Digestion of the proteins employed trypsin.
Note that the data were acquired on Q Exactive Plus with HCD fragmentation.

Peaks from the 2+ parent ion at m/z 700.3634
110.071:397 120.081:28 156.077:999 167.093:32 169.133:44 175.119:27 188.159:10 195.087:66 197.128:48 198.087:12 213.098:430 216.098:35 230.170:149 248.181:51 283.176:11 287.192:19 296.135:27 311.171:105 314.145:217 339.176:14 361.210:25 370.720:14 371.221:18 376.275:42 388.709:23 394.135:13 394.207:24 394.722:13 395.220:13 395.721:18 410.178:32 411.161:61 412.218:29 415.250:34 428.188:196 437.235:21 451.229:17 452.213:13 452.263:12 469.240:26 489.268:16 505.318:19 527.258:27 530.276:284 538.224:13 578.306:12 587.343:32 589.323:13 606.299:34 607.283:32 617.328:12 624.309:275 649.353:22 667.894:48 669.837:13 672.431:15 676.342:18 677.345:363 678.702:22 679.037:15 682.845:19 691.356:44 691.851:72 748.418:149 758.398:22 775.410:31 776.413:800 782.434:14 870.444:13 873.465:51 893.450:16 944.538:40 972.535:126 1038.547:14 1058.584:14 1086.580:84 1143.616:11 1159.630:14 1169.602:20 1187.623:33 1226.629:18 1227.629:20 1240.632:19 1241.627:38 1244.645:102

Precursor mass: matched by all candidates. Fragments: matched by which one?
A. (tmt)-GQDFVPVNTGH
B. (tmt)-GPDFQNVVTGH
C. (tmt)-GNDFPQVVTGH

A ((tmt)-GQDFVPVNTGH).

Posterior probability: 99%
Labelled peaks: Imm-H 110.071; Imm-F 120.081; y1 156.077; int(VP-CO) 169.133; y2-H2O 195.087; int(VP) 197.128; int(NT-H2O) 198.087; y2 213.098; int(NT) 216.098; intact tag 230.170; b1 287.192; y3-H2O 296.135; int(PVN) 311.171; y3 314.145; y4-H2O 410.178; y4-NH3 411.161; int(PVNT) 412.218; b2 415.250; y4 428.188; int(PVNTG) 469.240; y5 527.258; b3 530.276; y6-H2O 606.299; y6-NH3 607.283; y6 624.309; a4 649.353; b4 677.345; precursor-H2O 2+ 691.356; precursor-NH3 2+ 691.851; a5 748.418; b5-H2O 758.398; b5 776.413; y8 870.444; b6 873.465; a7 944.538; b7 972.535; a8 1058.584; b8 1086.580; a9 1159.630; b9 1187.623; b10-H2O 1226.629; b10-NH3 1227.629; b10 1244.645